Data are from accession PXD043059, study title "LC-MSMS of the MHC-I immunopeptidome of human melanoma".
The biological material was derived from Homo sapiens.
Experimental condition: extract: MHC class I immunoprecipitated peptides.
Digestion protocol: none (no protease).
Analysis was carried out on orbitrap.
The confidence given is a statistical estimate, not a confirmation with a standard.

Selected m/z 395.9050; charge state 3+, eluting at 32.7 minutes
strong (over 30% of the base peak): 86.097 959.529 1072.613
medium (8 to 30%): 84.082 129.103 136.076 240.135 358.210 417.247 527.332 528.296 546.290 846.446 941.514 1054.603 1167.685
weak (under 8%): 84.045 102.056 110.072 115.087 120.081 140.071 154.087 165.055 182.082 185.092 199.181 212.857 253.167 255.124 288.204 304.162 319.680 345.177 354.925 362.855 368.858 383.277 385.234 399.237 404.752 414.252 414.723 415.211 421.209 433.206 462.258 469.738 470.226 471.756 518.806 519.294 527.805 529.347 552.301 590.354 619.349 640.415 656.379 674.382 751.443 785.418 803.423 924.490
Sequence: LLREKEERI
Probability: 0.99
Molecular formula: C51H92N16O16 | Mass error: +4.6 ppm | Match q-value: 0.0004
Peaks accounted for:
y2 +RI 288.20
y3 +E 417.25
y4 +E 546.29
y5 +K 674.38
y6 +E 803.42
y7 +R 959.53
y8 +L 1072.61
y8+++ 358.21
b3 +LLR 383.28
b5 +EK 640.42
b6++ +E 385.23
b8 +ER 1054.60
b8++ 527.81
y3-H2O 399.24
y5-H2O 656.38
y6-H2O 785.42
y7-H2O 941.51
y7-NH3++ 471.76
y8-NH3++ 528.30
b6-H2O 751.44
b8-NH3++ 519.29
a2 199.18
internal LREK 527.33
immonium E-H2O 84.05
immonium K-NH3 84.08
immonium L/I 86.10
immonium E 102.06